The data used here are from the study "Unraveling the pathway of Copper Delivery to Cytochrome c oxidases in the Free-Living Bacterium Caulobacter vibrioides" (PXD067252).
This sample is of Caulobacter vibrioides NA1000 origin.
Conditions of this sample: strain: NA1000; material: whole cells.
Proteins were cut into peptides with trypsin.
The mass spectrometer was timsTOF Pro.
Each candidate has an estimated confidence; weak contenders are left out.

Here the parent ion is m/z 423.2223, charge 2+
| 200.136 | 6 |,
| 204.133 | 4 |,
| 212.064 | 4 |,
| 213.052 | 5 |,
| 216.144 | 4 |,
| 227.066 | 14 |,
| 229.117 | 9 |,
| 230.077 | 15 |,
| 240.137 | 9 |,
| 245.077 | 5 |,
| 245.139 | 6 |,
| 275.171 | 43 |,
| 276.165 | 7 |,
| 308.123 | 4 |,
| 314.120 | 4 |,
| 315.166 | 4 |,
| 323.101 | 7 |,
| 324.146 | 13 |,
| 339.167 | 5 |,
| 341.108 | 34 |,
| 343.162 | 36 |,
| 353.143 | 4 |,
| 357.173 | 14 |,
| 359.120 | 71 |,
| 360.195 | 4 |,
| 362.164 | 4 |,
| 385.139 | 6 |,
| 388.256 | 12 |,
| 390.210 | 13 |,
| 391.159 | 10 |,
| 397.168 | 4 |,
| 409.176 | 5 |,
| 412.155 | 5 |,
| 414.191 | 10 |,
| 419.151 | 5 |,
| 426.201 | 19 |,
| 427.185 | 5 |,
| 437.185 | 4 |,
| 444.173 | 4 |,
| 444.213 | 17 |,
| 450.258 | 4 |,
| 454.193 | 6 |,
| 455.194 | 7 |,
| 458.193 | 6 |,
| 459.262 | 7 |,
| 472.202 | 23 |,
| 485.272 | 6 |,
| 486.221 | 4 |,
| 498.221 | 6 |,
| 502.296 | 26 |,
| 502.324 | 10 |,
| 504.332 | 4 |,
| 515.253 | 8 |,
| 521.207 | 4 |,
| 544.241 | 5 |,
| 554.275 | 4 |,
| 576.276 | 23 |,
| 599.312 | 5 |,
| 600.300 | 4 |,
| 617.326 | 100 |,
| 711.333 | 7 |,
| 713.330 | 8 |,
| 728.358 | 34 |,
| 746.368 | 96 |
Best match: VEDNIAGK (confidence 99%)
Modified residues: none
Chemical formula: C35H60N10O14
Share of listed intensity explained: 63%
Bonds covered: 6 of 7
Protein match: Catalase-peroxidase (katG, O31066)
Organism: Caulobacter vibrioides
Observed mass: 844.430 Da
Peak assignments:
- 204.133: y2
- 275.171: y3
- 388.256: y4
- 502.296: y5
- 617.326: y6
- 746.368: y7
- 229.117: b2
- 458.193: b4
- 485.272: y5-NH3
- 599.312: y6-H2O
- 600.300: y6-NH3
- 728.358: y7-H2O
- 227.066: internal-ED-H2O
- 230.077: internal-DN
- 245.077: internal-ED
- 341.108: internal-EDN-H2O
- 343.162: internal-DNI
- 359.120: internal-EDN
- 472.202: internal-EDNI